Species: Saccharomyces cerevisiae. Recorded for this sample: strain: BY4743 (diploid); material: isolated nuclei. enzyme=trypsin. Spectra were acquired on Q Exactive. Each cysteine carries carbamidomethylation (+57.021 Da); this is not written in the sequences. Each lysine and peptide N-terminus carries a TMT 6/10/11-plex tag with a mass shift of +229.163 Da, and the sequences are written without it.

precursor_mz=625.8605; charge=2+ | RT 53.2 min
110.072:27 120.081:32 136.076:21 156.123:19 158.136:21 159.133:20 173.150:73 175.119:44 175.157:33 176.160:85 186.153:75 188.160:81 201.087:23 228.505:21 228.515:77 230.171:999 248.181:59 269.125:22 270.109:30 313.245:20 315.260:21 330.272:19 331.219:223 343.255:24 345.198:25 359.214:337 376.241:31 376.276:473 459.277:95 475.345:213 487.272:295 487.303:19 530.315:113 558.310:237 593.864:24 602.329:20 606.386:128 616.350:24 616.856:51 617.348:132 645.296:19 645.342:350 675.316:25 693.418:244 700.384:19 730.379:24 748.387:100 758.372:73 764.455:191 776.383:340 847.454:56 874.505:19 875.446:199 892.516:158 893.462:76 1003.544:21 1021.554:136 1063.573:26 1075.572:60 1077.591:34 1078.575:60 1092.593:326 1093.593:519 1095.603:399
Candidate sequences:
#1 EQASMVK	99%
PTMs: only the fixed ones
Explained intensity: 65%
Bond coverage: 6 of 6
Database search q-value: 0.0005
From protein: Inosine-5'-monophosphate dehydrogenase 4 (IMD4, P50094)
Residues: 107-113
Protein's organism: Saccharomyces cerevisiae
Observed mass: 1249.706 Da
Marked peaks:
230.171: intact tag
331.219: a1
359.214: b1
376.276: y1
459.277: a2
475.345: y2
487.272: b2
530.315: a3
558.310: b3
606.386: y3
616.856: prec-H2O++
617.348: prec-NH3++
645.342: b4
693.418: y4
748.387: a5
758.372: b5-H2O
764.455: y5
776.383: b5
847.454: a6
874.505: y6-H2O
875.446: b6
892.516: y6